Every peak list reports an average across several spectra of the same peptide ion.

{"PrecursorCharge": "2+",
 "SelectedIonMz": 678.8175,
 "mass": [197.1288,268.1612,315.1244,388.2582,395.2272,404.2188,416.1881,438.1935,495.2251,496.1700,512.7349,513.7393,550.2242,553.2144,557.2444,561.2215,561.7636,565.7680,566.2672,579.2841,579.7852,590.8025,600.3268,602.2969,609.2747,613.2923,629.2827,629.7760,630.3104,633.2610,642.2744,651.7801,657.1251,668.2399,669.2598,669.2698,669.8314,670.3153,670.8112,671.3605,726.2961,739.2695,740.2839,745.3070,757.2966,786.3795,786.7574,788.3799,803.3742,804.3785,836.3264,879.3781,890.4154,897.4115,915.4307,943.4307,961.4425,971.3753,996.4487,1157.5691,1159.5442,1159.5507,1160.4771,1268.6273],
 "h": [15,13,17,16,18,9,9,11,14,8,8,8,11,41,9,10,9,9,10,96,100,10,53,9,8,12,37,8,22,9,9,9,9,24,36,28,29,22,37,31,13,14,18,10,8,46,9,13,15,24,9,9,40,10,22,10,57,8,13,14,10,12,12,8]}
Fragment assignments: y3 +LQK at 388.2582; y5 +PD at 600.3268; y6 +A at 671.3605; y7 +D at 786.3795; y8 +E at 915.4307; y10++ +SQ at 565.7680; b7 at 757.2966; y8-H2O at 897.4115; y9-NH3++ at 513.7393; y10-NH3++ at 557.2444; b5-H2O at 553.2144; b6-H2O at 668.2399; b6-NH3 at 669.2598; b7-H2O at 739.2695; b7-NH3 at 740.2839; b8-H2O at 836.3264; parent-H2O++ at 669.8314; parent-NH3++ at 670.3153; y10++ iso1 at 566.2672
Shortlist: {"EPSQEDAPDLQK": "99%"}
Mods: none
Theoretical neutral mass: 1355.6205 Da
Explained intensity: 33%
Order taken from the database: E1-P2, S3-Q4, P8-D9, L10-K12

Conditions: The specimen is from Zea mays. Fragmentation: CID.